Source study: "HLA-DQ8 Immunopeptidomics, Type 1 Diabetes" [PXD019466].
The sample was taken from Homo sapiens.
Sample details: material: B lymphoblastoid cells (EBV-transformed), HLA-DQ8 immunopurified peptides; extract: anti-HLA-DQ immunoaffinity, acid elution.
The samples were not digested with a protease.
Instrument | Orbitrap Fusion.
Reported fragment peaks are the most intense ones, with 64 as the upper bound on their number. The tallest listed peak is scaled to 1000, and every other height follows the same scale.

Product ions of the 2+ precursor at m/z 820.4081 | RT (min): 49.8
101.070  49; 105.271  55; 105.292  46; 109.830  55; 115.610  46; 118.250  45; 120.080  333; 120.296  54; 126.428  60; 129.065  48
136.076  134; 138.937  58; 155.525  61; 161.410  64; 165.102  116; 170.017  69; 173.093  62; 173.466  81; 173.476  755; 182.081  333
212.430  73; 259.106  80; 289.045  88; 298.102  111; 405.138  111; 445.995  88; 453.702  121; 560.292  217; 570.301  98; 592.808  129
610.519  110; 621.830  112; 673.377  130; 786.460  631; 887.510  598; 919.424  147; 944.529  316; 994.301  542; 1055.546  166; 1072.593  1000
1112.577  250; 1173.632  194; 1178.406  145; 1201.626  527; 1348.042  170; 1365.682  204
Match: FQGARIITGQEEGAY [almost certain]
Modified residues: none; Molecular formula: C72H110N20O24; Calculated mass: 1638.8002 Da; Intensity explained: 53%; Bond coverage: 8 of 14; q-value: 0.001
Ions assigned: immonium Q 101.070, immonium F 120.080, GA internal 129.065, immonium Y 136.076, y1 182.081, b2-NH3 259.106, b5 560.292, b11-NH3++ 592.808, b6 673.377, b7 786.460, b8 887.510, b9 944.529, b10 1072.593, a11 1173.632, b11 1201.626